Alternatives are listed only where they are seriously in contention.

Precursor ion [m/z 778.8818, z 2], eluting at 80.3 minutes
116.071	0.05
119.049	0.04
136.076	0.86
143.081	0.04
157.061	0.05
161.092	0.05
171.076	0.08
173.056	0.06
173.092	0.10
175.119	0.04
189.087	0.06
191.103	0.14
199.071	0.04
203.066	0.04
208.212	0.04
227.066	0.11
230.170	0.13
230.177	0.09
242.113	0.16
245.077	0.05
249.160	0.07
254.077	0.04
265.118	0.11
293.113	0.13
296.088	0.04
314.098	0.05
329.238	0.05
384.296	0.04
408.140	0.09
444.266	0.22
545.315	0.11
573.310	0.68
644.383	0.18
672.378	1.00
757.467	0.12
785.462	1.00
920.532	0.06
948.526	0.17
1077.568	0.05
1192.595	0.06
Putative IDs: {"[+229.1629]-VDEVLYEDSSTA": 0.99}
Monoisotopic mass: 1555.7456 Da; Precursor mass error: +2.2 ppm; Bond coverage: 9 of 11; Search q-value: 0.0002; Species: Homo sapiens
Matched peaks:
116.071	0.05 n/a
119.049	0.04 n/a
136.076	0.86 imm Y
143.081	0.04 n/a
157.061	0.05 n/a
161.092	0.05 internal-ST-CO
171.076	0.08 internal-ST-H2O
173.056	0.06 n/a
173.092	0.10 y(2)-H2O
175.119	0.04 n/a
189.087	0.06 internal-ST
191.103	0.14 y(2)
199.071	0.04 n/a
203.066	0.04 internal-DS
208.212	0.04 n/a
227.066	0.11 internal-DE-H2O
230.170	0.13 cleaved tag
230.177	0.09 n/a
242.113	0.16 n/a
245.077	0.05 internal-DE
249.160	0.07 n/a
254.077	0.04 n/a
265.118	0.11 internal-YE-CO
293.113	0.13 internal-YE
296.088	0.04 n/a
314.098	0.05 n/a
329.238	0.05 b(1)
384.296	0.04 n/a
408.140	0.09 internal-YED
444.266	0.22 b(2)
545.315	0.11 a(3)
573.310	0.68 b(3)
644.383	0.18 a(4)
672.378	1.00 b(4)
757.467	0.12 a(5)
785.462	1.00 b(5)
920.532	0.06 a(6)
948.526	0.17 b(6)
1077.568	0.05 b(7)
1192.595	0.06 b(8)

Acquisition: The sample analysed here came from Homo sapiens. Sample details: run type: fraction series; material: cells; fraction: 1. Proteins were cut into peptides with trypsin. Spectra were acquired by HCD fragmentation; the instrument was Q Exactive HF.